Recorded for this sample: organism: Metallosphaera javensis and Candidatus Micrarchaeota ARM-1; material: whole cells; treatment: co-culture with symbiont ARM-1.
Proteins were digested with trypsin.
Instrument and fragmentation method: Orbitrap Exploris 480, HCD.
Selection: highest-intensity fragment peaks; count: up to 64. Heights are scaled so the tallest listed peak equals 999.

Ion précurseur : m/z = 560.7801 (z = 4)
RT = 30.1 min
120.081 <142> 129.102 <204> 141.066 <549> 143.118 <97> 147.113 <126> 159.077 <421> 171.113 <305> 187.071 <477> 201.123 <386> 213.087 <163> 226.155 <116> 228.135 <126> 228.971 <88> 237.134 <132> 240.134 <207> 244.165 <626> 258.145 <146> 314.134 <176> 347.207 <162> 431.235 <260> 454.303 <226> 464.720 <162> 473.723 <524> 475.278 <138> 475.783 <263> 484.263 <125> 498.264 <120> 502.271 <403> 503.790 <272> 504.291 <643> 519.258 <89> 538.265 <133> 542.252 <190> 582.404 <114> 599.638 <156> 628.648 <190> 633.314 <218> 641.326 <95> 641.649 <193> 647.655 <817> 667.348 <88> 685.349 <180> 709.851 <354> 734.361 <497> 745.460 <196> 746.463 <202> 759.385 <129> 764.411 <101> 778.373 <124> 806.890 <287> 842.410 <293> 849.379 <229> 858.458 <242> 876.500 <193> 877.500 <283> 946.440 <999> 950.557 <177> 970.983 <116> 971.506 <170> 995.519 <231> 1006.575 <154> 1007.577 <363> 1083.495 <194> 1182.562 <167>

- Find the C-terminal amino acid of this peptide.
  That is arginine (R).

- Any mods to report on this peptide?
  No reportable modification.

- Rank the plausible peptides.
  ADIGSLAGHHVVHPDTMAAANR
Est. probability: 99%

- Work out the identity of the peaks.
  143.118 int. IG-CO
159.077 a2
171.113 int. IG
187.071 b2
201.123 int. SL
213.087 int. PD
237.134 int. HV
240.134 int. IGS-H2O
258.145 int. IGS
314.134 int. PDT
431.235 y4
464.720 y9-H2O++
473.723 y9++
502.271 y5
519.258 y14+++
538.265 y15+++
542.252 y10++
599.638 y17+++
628.648 y18+++
633.314 y6
641.326 y12++
647.655 y19+++
667.348 b8-H2O
685.349 b8
709.851 y13++
734.361 y7
778.373 y14++
806.890 y15++
842.410 y16++
849.379 y8
946.440 y9
970.983 y19++
1083.495 y10
1182.562 y11

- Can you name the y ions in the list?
  y4, y5, y6, y7, y8, y9, y10, y11, y12, y13, y14, y15, y16, y17, y18 and y19.

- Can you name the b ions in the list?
  b2 and b8.

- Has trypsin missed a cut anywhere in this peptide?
  None were missed.

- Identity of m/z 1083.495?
  The ion observed at m/z 1083.495 is y10. It represents the last 10 residues (HPDTMAAANR), charge 1+.